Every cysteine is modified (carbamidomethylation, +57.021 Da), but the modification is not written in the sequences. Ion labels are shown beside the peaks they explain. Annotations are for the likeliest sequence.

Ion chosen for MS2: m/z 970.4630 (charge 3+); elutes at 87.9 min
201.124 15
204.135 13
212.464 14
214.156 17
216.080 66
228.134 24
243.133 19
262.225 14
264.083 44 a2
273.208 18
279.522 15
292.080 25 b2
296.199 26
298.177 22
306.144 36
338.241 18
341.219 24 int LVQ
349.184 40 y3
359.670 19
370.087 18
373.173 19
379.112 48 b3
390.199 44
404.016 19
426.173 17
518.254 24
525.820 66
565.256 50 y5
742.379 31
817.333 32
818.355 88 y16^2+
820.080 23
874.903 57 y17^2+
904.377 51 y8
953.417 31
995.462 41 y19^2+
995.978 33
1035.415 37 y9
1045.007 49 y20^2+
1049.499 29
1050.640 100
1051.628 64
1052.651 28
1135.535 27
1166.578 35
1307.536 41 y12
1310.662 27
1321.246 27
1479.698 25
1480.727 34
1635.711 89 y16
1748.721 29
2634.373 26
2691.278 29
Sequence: CMSSLELVQLIGTGLNSAMSHDTDSSR
Conf.: fairly high
Mods: only the fixed ones; Formula: C117H197N35O45S3; Precursor mass error: +10.5 ppm; Matched intensity: 37%; Bond coverage: 11 of 26; Observed mass: 2908.367 Da

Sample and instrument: Cleaved with trypsin. Which fragmentation method? HCD.